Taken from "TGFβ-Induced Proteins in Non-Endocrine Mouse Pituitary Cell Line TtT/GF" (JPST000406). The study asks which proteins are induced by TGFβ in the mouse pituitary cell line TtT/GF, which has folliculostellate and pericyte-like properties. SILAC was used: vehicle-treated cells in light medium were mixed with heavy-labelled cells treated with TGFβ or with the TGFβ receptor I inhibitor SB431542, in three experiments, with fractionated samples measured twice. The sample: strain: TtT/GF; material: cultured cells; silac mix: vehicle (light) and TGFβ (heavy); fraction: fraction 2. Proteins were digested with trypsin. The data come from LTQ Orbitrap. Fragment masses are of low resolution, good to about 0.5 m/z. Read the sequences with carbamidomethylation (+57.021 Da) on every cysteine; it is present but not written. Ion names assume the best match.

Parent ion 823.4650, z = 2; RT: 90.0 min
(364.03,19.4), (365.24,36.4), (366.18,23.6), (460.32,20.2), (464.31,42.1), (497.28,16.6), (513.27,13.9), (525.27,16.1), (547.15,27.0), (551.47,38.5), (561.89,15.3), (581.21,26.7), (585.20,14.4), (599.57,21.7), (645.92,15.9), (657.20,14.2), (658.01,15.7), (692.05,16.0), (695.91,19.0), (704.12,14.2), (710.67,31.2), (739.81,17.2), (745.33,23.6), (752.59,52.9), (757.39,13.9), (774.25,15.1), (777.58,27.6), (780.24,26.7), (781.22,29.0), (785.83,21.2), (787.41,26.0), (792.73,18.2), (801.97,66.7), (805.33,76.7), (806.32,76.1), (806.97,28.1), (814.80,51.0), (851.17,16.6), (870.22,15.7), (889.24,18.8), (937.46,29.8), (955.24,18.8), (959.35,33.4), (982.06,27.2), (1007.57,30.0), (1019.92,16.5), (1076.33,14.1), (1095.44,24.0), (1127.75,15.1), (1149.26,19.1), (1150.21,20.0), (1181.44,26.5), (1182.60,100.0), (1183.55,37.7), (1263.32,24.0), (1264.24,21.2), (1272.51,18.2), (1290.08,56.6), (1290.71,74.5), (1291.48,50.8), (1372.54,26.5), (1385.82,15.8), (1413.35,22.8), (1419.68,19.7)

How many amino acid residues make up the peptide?
The peptide has 15 residues.

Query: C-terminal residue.
K (lysine).

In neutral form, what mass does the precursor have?
1644.915 Da, calculated as (m/z − 1.00728) × 2.

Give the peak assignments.
365.24 (y3), 464.31 (y4), 551.47 (y5), 561.89 (y10²⁺), 645.92 (y12²⁺), 710.67 (y13²⁺), 777.58 (y7), 814.80 (precursor-H2O²⁺), 1007.57 (y9), 1182.60 (b11), 1183.55 (b11+i), 1290.71 (y12), 1419.68 (y13)

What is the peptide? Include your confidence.
LLEPADMVLLSVPDK[Label:13C(6)] 99%

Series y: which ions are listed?
y3, y4, y5, y7, y9, y10, y12 and y13.

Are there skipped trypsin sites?
None were missed.